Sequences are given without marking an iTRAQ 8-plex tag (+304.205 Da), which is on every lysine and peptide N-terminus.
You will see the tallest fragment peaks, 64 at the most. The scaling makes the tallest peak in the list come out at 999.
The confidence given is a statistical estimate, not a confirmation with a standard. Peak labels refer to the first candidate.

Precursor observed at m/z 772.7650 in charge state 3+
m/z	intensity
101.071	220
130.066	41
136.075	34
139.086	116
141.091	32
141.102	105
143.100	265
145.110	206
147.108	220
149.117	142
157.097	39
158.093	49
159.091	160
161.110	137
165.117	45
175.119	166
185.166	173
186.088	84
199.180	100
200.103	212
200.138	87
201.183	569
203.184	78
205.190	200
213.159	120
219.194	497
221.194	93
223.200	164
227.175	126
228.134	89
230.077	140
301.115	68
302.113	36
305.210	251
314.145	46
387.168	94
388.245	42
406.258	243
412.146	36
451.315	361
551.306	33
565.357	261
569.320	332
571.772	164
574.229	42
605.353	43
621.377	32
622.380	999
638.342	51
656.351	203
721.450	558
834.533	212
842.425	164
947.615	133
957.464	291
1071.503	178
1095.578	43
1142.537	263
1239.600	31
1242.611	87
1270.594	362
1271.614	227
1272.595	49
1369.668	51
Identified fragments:
y1: 451.32
y2: 565.36
y3: 622.38
y4: 721.45
y5: 834.53
y6: 947.62
b1: 406.26
b2: 569.32
b3: 656.35
b4: 842.43
b5: 957.46
b6: 1071.50
b7: 1142.54
b8: 1270.59
b9: 1369.67
y3-NH3: 605.35
b2-H2O: 551.31
b3-H2O: 638.34
int VG: 157.10
int NA-CO: 158.09
int VL-CO: 185.17
int NA: 186.09
int LL-CO: 199.18
int AQ: 200.10
int QV-CO: 200.14
int VL: 213.16
int LL: 227.18
int QV: 228.13
int DN: 230.08
int DNA: 301.12
int WD: 302.11
int NAQ: 314.15
imm Q: 101.07
imm Y: 136.08
imm W: 159.09
intact tag: 305.21
Matches:
  TYSWDNAQVLLVGNK 0.65
  TYSWDNAQVILVGNK 0.35
Leucine and isoleucine cannot be told apart here.

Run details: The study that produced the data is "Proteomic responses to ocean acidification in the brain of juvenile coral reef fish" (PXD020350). Taxonomy: Acanthochromis polyacanthus. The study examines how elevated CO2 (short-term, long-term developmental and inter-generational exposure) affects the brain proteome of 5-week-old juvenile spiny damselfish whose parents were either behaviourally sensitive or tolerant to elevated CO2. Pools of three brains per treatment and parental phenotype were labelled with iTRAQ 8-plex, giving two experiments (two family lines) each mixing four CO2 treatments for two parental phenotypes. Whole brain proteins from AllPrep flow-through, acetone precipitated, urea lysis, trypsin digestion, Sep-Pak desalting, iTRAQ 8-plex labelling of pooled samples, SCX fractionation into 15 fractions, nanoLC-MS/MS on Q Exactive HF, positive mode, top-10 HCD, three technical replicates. Sample details: material: whole brain; time: juvenile, 5 weeks old; extract: protein, tryptic peptides, SCX fractionated; mixed channels: control and elevated CO2 (short-term, long-term, inter-generational) for sensitive and tolerant parental phenotypes. Digest: trypsin. Instrument: Q Exactive HF.